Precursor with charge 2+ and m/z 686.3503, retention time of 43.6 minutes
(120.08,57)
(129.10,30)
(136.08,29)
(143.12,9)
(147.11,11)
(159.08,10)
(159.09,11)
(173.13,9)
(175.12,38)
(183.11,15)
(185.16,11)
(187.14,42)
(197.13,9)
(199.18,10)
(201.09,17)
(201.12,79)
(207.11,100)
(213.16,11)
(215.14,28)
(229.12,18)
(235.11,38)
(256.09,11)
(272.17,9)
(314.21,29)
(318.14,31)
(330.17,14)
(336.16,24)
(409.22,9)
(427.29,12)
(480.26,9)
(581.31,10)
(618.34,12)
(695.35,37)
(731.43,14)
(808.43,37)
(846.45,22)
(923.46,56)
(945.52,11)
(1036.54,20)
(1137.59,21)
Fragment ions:
175.12 y1 +R
409.22 y3 +YA
480.26 y4 +A
581.31 y5 +T
695.35 y6 +N
808.43 y7 +I
923.46 y8 +D
1036.54 y9 +L
1137.59 y10 +T
235.11 b2 +SF
336.16 b3 +T
318.14 b3-H2O
207.11 a2
187.14 internal TL-CO
197.13 internal TL-H2O
201.12 internal LD-CO
215.14 internal TL
229.12 internal LD
330.17 internal TLD
120.08 immonium F
136.08 immonium Y
Top hit: SFTLDINTAYAR
Assignment confidence: high
Alternative assignments: none
PTMs: none
Share of listed intensity explained: 73%
Source protein: MICOS complex subunit Mic60 (Immt, Q8CAQ8)
Species: Mus musculus
Specificity: one end was not made by the enzyme

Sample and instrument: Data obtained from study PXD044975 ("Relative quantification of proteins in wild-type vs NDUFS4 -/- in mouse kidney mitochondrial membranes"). Organism(s): Mus musculus. Enzyme used for proteolysis: trypsin. The spectra come from Q Exactive HF, and fragmentation was by HCD.